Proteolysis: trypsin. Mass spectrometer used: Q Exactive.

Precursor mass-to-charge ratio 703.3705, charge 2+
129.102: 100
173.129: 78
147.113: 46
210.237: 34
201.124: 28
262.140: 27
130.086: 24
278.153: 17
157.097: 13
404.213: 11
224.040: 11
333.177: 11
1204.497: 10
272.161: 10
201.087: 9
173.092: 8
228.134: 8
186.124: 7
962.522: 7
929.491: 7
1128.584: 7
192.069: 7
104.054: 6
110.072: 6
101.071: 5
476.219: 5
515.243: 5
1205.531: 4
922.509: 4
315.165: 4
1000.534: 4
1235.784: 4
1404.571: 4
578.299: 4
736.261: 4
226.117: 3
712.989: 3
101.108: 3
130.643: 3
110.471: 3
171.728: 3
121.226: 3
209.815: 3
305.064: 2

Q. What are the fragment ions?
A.
129.102	y1-H2O
147.113	y1
130.086	y1-NH3
278.153	y2
272.161	internal-GTL
186.124	b2
962.522	y9
929.491	b9
1128.584	b11
104.054	imm(M)
101.071	imm(Q)
315.165	b3
1000.534	b10
578.299	y5
101.108	a1

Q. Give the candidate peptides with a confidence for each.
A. KGEEGTLLTAQMK - confident

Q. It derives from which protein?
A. Uncharacterized metallophosphoesterase-like protein YydB (yydB, Q45600), residues 168 to 180.

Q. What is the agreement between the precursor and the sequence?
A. Theory gives m/z 703.3714; the error is then -1.3 ppm.

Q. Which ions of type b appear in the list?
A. b2, b3, b9, b10 and b11.

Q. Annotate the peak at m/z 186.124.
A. m/z 186.124 corresponds to b2, i.e. the first 2 residues (KG), charge 1+.